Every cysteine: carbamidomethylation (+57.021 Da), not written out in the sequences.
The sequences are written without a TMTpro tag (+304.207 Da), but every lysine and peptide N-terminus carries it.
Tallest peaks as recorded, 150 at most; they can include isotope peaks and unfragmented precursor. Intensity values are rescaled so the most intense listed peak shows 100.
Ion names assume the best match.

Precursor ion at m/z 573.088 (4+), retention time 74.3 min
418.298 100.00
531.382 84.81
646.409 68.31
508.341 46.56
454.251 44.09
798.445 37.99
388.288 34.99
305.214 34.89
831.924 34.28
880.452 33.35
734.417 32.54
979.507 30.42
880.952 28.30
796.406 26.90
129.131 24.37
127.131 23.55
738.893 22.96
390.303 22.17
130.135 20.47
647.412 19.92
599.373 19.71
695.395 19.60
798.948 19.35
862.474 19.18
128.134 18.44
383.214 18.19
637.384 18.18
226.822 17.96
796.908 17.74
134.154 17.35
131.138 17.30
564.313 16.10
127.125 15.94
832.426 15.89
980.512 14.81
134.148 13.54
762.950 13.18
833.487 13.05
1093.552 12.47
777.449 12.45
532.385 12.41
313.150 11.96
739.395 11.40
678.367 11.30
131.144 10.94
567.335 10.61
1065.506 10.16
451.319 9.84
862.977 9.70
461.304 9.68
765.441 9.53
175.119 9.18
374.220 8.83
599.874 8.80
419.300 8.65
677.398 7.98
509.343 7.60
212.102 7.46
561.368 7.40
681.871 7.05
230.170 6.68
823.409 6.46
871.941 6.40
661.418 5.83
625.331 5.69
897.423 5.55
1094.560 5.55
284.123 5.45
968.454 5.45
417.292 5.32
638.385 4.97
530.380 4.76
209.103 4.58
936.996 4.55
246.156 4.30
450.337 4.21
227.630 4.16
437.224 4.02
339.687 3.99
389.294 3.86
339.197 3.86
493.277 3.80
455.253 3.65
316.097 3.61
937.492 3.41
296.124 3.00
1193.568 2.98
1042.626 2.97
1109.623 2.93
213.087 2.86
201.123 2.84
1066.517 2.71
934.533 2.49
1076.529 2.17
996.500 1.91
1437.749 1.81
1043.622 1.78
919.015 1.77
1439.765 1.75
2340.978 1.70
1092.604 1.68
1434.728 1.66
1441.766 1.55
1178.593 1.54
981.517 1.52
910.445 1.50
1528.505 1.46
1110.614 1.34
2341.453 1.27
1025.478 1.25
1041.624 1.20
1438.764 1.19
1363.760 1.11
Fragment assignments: 451.319 is y1 | 508.341 is y2 | 637.384 is y3 | 765.441 is y4 | 599.373 is y5^2+ | 418.298 is b1 | 531.382 is b2 | 646.409 is b3 | 777.449 is b4 | 979.507 is b6 | 762.950 is b8^2+ | 374.220 is y4-H2O^2+ | 390.303 is a1 | 561.368 is int. KQ | 661.418 is int. DLK | 305.214 is intact tag | 127.125 is reporter | 127.131 is reporter | 128.134 is reporter | 129.131 is reporter | 130.135 is reporter | 131.138 is reporter | 131.144 is reporter | 134.148 is reporter | 134.154 is reporter | 419.300 is b1 isotope | 509.343 is y2 isotope | 532.385 is b2 isotope | 599.874 is y5^2+ isotope | 638.385 is y3 isotope | 647.412 is b3 isotope | 980.512 is b6 isotope | 981.517 is b6 2nd isotope
Candidate: ILDMSDLKQEGK
Chance of being right: 0.99
Modified residues: only the fixed ones | Theoretical neutral mass: 2288.3232 Da | Matched intensity: 50% | Backbone bonds with an ion: 10 of 11 | Stretches of unproven order: S5-D6
Looks chimeric with: ILPADNLRPWDQIAHAR/4 at m/z 573.32, with 175.119 is y1 | 246.156 is y2 | 383.214 is y3 | 454.251 is y4 | 567.335 is y5 | 695.395 is y6 | 996.500 is y8 | 1041.624 is b7 | 1093.552 is y9

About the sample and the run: The sample analysed here came from Bdellovibrio bacteriovorus HD100. The enzyme used for digestion was trypsin. Data acquired on Orbitrap Fusion Lumos.